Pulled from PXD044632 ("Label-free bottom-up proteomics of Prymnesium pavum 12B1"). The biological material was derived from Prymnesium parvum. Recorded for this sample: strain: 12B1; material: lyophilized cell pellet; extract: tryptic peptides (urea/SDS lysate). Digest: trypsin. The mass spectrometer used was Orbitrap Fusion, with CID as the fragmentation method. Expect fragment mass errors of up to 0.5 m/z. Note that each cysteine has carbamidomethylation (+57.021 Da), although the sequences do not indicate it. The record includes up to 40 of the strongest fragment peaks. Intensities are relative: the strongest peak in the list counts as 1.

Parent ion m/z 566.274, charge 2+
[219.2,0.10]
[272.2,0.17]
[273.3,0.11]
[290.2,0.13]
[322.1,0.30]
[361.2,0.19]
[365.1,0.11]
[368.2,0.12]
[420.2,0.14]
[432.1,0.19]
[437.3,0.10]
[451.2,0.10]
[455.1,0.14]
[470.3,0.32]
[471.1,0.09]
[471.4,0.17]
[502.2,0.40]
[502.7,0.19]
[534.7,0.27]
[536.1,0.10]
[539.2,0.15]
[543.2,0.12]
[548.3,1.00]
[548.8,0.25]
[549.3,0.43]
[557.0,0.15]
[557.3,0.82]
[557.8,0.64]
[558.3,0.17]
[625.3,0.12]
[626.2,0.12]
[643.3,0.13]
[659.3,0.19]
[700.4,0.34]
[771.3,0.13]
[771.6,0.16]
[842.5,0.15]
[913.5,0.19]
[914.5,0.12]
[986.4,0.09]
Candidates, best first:
1. AM(ox)AAAGPEAQAK | secure
Formula: C46H78N14O17S
Backbone bonds with an ion: 5 of 11
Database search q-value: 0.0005
Protein match: Major vault protein (AB1Y20_012266, A0AB34IRM6)
Organism: Prymnesium parvum
Observed mass: 1130.533 Da
Order not fixed by the main ion series: A1-M2, P7-K12
Explained peaks: 557.3 = precursor-18^2+, 700.4 = y7, 322.1 = y6^2+, 361.2 = b4, 913.5 = y10, 272.2 = b3-18, 842.5 = y9, 290.2 = b3, 643.3 = y6, 219.2 = b2